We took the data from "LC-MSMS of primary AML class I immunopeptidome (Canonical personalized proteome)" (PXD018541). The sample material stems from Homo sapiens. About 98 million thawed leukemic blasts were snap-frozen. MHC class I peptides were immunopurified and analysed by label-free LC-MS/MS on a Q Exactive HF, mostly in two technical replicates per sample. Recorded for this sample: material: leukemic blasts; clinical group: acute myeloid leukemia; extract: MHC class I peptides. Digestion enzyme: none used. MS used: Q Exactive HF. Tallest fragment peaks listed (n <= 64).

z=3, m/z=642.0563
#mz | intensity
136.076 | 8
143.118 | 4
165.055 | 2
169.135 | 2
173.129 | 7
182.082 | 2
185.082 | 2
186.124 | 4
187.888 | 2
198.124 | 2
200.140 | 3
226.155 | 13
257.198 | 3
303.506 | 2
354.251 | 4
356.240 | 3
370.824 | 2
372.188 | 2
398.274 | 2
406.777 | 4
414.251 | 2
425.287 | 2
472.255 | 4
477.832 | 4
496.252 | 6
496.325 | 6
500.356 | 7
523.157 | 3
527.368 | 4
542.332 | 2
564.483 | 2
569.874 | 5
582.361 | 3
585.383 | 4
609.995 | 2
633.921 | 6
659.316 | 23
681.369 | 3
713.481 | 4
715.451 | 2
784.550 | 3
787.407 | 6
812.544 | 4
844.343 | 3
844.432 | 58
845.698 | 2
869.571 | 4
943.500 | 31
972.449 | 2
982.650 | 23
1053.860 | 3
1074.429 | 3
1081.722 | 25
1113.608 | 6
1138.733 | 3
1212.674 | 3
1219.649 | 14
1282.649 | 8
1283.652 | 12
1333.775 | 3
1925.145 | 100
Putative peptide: AKRTKKVGIVGKYGTRY-(amid) 0.99
Precursor error: -3.1 ppm; Cleavages seen: 11 of 16; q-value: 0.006; Protein match: Large ribosomal subunit protein eL43 (RPL37A, P61513); Location: 2-18; Species: Homo sapiens; Residues whose order the peaks leave open: A1-K2, T4-K5, G14-Y17
Annotated peaks: 136.076 imm(Y) | 200.140 b2 | 356.240 b3 | 398.274 int(KVGI) | 406.777 b7++ | 569.874 b11++ | 585.383 b5 | 633.921 b12++ | 713.481 b6 | 715.451 b13++ | 784.550 a7 | 812.544 b7 | 869.571 b8 | 982.650 b9 | 1081.722 b10 | 1138.733 b11